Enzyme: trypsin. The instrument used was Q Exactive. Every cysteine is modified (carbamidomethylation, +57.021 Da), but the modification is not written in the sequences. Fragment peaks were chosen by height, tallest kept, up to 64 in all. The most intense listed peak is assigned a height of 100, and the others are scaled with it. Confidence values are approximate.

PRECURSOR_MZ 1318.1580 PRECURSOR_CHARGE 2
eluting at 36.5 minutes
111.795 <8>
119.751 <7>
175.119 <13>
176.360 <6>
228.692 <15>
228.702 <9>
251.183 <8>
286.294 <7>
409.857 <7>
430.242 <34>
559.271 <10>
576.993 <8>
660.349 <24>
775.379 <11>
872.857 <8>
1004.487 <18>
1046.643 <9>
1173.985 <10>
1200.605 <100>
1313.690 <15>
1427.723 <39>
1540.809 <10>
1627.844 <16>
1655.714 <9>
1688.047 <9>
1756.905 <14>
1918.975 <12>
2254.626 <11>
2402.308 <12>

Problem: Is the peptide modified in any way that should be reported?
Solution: None.

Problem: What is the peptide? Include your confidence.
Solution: DKLSDSAYQSINIPVTQDMVPSAR (99%)

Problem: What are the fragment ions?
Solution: 175.119 (y1) | 430.242 (y4) | 660.349 (y6) | 775.379 (y7) | 1004.487 (y9) | 1200.605 (y11) | 1313.690 (y12) | 1427.723 (y13) | 1540.809 (y14) | 1627.844 (y15) | 1918.975 (y17) | 559.271 (b5)

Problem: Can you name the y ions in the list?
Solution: y1, y4, y6, y7, y9, y11, y12, y13, y14, y15 and y17.

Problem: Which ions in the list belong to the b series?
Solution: b5.